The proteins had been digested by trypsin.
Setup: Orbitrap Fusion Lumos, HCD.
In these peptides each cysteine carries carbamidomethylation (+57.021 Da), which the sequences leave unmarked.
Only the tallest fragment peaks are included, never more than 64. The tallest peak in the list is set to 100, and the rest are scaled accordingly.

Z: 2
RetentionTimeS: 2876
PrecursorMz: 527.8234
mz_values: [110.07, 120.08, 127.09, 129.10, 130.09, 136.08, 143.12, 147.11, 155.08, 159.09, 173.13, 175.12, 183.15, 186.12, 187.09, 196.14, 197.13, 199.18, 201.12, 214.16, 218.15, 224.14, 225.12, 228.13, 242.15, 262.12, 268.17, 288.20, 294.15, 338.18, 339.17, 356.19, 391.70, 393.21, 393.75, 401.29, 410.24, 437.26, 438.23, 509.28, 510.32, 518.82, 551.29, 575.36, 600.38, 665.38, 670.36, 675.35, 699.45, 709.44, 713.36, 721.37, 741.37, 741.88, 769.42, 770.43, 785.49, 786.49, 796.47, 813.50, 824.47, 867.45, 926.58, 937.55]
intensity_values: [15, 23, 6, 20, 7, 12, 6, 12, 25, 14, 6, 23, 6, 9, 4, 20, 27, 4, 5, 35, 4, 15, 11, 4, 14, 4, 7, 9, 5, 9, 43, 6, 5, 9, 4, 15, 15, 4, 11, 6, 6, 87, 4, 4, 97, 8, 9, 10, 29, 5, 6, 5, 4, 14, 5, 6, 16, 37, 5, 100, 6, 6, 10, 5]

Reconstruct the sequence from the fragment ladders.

A precursor at m/z 527.8234 with charge 2+ means a neutral mass of 1053.632 Da.

For the y series, read from the C-terminus and start from water plus a proton (19.018):
y1 175.12: +156.10 = R
y2 288.20: +113.08 = L/I
y3 401.29: +113.09 = L/I
y5 600.38: +199.09 = a gap that fits A + Q (order open)
y6 699.45: +99.07 = V
y7 813.50: +114.05 = N
y8 926.58: +113.08 = L/I
Step from the final y ion to the whole peptide (MH+): 128.06 = Q

b-ion series, N-terminus onward, starting at 1.007 (a proton):
b2 242.15: +241.14 = a gap that fits L/I + Q (order open)
b3 356.19: +114.04 = N

Together the steps give QLNV[gap 199.09]LLR, with each open stretch written as its mass. Read L as L or I.

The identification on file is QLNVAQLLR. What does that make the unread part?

- AQ: calculated 199.096, observed 199.09
Its calculated mass is 1053.629 Da, and the precursor gives 1053.632.

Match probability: 99%
Ions assigned: 175.12 = y1; 288.20 = y2; 401.29 = y3; 600.38 = y5; 699.45 = y6; 813.50 = y7; 926.58 = y8; 242.15 = b2; 356.19 = b3; 796.47 = y7-NH3; 224.14 = b2-H2O; 225.12 = b2-NH3; 338.18 = b3-H2O; 339.17 = b3-NH3; 437.26 = b4-H2O; 438.23 = b4-NH3; 214.16 = a2; 518.82 = prec-H2O^2+; 228.13 = int(LN)